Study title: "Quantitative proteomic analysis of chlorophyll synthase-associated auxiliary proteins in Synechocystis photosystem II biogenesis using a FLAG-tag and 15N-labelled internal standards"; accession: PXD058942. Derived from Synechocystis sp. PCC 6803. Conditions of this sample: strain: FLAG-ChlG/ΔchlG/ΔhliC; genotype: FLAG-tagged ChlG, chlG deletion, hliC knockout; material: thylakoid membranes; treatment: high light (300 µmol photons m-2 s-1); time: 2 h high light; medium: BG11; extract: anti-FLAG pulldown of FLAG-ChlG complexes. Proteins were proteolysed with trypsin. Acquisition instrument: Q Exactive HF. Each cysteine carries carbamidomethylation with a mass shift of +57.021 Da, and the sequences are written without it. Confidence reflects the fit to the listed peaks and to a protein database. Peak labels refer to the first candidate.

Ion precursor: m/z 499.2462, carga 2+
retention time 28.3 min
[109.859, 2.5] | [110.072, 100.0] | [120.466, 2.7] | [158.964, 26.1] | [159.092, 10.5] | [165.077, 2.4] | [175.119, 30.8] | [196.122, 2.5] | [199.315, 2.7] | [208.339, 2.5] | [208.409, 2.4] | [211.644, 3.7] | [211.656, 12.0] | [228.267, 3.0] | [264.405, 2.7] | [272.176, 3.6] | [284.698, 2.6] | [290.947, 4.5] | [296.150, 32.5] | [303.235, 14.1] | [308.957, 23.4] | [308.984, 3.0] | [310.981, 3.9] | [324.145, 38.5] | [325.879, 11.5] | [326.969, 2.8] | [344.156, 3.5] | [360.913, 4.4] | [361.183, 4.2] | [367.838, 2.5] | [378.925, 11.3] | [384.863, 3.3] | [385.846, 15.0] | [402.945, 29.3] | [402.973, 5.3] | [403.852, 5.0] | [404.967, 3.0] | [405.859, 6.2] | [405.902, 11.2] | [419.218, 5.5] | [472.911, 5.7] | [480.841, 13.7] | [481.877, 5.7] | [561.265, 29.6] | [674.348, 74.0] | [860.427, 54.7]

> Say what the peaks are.
175.119 y1; 361.183 y3; 561.265 y5; 674.348 y6; 860.427 y7; 324.145 b2; 344.156 y3-NH3; 419.218 b3-H2O; 296.150 a2; 110.072 immonium H; 159.092 immonium W

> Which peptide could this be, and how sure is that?
* HWIAEADR: 99%